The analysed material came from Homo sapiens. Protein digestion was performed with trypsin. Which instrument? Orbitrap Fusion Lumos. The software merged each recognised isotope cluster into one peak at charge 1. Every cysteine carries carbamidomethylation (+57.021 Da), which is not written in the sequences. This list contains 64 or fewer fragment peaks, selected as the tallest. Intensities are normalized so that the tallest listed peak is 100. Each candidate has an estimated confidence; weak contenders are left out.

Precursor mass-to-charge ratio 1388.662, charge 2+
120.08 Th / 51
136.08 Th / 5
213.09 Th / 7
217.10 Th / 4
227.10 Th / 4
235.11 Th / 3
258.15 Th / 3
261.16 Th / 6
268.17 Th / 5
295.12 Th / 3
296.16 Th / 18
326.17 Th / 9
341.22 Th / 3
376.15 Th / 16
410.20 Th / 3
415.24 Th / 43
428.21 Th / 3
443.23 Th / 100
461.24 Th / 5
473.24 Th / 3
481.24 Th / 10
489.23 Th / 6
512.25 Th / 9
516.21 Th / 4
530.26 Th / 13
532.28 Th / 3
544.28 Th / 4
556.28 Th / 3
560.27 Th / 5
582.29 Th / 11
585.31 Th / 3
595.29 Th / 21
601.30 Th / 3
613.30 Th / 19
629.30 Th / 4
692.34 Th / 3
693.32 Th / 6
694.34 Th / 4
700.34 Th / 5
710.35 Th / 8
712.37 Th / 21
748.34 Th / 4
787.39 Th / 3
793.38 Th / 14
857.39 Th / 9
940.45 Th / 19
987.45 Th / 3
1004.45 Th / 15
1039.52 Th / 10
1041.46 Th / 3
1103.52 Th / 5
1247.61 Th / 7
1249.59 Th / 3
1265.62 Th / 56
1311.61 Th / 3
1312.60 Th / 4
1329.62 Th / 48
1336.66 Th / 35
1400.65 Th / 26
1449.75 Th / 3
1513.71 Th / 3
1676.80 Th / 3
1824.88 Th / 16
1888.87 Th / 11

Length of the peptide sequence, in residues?
25 residues long.

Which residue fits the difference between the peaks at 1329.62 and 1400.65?
Here the gap is 71.03, a match for alanine (A) with its residue mass of 71.04.

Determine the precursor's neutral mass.
Using (m/z − 1.00728) × 2, the mass is 2775.309 Da.

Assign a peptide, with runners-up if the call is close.
[Gln->pyro-Glu]-QLAFSTVGTPDYIAPEVFM[Oxidation]QTGYNK (firm, 99%)

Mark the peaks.
b(4) 443.23, y(11)-64 1265.62, immonium F 120.08, y(11) 1329.62, a(4) 415.24, y(12)-64 1336.66, y(12) 1400.65, b(7)-18 712.37, b(6)-18 613.30, y(8)-64 940.45, b(3) 296.16, y(16)-64 1824.88, int. PDY 376.15, y(8) 1004.45, y(7)-64 793.38, b(5) 530.26, y(5) 582.29, y(16) 1888.87, y(9)-64 1039.52, y(4) 481.24, int. PEV 326.17, b(5)-18 512.25, y(7) 857.39, y(6) 710.35, int. PD 213.09, y(6)-17 693.32, int. PDYI 489.23, y(2) 261.16, int. PDYIA 560.27, y(9) 1103.52, a(3) 268.17, immonium Y 136.08, int. PE 227.10, int. PEVFM[Oxidation]Q 748.34, int. FS-18 217.10, y(11)-17 1312.60, y(11)-18 1311.61, y(6)-18 692.34, int. PEVF 473.24, b(8) 787.39, int. FS 235.11, int. TVG 258.15, y(14) 1676.80